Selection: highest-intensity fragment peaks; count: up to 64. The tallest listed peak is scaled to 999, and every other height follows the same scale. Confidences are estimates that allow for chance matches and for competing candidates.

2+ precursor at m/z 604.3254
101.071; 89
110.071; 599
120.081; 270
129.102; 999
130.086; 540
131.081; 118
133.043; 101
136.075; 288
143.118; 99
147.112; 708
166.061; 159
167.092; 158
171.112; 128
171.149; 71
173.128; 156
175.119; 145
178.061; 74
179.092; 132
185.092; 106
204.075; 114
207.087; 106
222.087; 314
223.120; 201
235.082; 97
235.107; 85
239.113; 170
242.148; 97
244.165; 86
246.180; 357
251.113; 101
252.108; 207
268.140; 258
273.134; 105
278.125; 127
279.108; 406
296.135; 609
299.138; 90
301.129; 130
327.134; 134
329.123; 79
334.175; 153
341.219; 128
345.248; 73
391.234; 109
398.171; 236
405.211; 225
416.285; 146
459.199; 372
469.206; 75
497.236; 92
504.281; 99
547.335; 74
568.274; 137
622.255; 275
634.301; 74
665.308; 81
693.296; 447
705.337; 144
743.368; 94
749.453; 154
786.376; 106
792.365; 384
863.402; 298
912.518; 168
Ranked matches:
- [Carbamidomethyl]-THYYAVAVVK (confidence 45%)
- TH[Carbamidomethyl]YYAVAVVK (confidence 30%)
Same sequence; the site is what is uncertain.
Explained peaks (best match): {"y1": 147.112, "y2": 246.180, "y3": 345.248, "y4": 416.285, "y7": 749.453, "y8": 912.518, "b2": 296.135, "b3": 459.199, "b4": 622.255, "b5": 693.296, "b6": 792.365, "b7": 863.402, "y1-H2O": 129.102, "y1-NH3": 130.086, "b2-H2O": 278.125, "a1": 131.081, "a2": 268.140, "int. AV-CO": 143.118, "int. AV": 171.112, "int. YA": 235.107, "int. AVA": 242.148, "int. HY-CO": 273.134, "int. YY-CO": 299.138, "int. HY": 301.129, "int. YY": 327.134, "int. YAV": 334.175, "int. AVAV": 341.219, "int. YYA": 398.171, "int. YAVA": 405.211, "int. YYAV": 497.236, "H immonium": 110.071, "Y immonium": 136.075}

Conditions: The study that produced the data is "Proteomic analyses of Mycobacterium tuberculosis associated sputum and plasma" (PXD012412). The study covers Mycobacterium tuberculosis and Homo sapiens. The sample: extract: FASP tryptic digest. The protease used was trypsin. Fragmentation by HCD; spectra measured on Q Exactive.